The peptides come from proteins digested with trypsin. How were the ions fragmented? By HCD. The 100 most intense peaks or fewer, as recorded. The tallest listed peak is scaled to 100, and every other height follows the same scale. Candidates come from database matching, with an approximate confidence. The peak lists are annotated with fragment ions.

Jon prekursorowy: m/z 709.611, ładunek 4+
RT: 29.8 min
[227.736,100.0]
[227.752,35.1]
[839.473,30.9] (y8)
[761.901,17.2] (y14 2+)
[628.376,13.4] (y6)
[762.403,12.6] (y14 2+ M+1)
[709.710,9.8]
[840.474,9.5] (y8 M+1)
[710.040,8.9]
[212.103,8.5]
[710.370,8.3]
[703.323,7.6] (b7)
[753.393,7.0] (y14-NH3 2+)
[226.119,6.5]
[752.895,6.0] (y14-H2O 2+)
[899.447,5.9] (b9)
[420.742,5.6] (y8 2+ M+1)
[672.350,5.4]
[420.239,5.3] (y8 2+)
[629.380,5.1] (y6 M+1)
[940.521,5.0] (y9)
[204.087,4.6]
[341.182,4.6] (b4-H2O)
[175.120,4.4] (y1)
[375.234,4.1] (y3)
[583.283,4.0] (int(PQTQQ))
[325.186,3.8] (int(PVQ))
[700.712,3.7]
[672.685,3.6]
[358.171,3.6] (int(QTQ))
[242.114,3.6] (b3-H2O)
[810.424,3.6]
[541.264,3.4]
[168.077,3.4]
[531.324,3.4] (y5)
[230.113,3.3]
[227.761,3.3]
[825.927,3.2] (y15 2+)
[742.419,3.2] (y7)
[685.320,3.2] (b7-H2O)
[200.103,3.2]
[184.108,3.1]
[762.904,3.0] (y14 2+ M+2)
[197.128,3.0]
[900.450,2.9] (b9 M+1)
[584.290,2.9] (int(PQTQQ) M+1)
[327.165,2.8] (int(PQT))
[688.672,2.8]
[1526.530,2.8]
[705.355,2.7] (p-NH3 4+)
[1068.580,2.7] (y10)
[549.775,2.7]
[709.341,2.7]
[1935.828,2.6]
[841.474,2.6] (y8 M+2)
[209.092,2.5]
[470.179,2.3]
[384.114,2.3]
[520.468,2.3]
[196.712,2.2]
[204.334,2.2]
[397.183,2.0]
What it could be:
1. TGTVTQDPVQASQPQTQQTPNPGVSLR	strong
PTMs: none
Molecular formula: C118H195N37O44
Monoisotopic mass: 2834.4159 Da
Cleavages seen: 12 of 26
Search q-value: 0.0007